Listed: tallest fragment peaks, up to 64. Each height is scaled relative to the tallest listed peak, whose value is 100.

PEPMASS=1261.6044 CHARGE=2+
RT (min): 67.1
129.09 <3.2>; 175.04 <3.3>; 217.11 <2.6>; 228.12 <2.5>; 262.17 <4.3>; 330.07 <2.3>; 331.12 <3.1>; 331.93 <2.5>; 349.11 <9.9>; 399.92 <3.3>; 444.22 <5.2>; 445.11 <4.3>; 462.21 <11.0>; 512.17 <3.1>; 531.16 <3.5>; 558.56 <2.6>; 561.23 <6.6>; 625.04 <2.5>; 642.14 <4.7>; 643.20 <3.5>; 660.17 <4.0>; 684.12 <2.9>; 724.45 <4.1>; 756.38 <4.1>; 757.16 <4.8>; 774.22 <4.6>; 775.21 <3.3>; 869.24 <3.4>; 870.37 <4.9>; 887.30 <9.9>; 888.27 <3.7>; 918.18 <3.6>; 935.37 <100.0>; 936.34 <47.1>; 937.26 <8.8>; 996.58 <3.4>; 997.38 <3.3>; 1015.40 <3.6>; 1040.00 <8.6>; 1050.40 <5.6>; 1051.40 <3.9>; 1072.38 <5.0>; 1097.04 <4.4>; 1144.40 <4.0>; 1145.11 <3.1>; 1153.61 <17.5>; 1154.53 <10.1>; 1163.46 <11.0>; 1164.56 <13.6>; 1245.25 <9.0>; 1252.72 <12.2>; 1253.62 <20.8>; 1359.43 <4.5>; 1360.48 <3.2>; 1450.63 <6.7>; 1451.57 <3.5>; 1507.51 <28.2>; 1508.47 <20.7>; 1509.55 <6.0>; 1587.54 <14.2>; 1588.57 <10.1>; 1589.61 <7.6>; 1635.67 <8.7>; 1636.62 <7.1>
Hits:
  TDLNSENLKGGDDLDPNYVLSSR (0.99)
Molecular formula: C105H168N30O42
Monoisotopic mass: 2521.1932 Da
Mass error: +0.4 ppm
Share of listed intensity explained: 76%
Bonds covered: 17 of 22
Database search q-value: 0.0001
Measured neutral mass: 2521.194 Da
Annotated peaks: y8 935.37, y8 isotope 936.34, y14 1507.51, y14 isotope 1508.47, y21++ 1153.61, b15 1587.54, precursor-H2O++ 1252.72, y4 462.21, y10 1163.46, b15 isotope 1588.57, y3 349.11, b8 887.30, y15 1635.67, y19++ 1040.00, y15 isotope 1636.62, y13 1450.63, y5 561.23, y9 1050.40, b10 1072.38, b8-NH3 870.37, b7-NH3 757.16, b6-H2O 642.14, b7 774.22, b13 1359.43, y20++ 1097.04, y2 262.17, b6 660.17, y21-H2O++ 1144.40, y9 isotope 1051.40, b8 isotope 888.27, b9 1015.40, y13 isotope 1451.57, b5 531.16, b8-H2O 869.24, y18++ 996.58, y1 175.04, b13 isotope 1360.48, y3-H2O 331.12, b2 217.11, b3 330.07

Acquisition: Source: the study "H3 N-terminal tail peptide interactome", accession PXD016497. The sample was sourced from Xenopus laevis. Sample details: material: egg extract; extract: biotinylated H3.3 N-terminal tail peptide pull-down, streptavidin beads. Proteins were cut into peptides with trypsin. Instrument: Orbitrap Fusion; fragmentation: HCD. Fragment masses are of low resolution, good to about 0.5 m/z.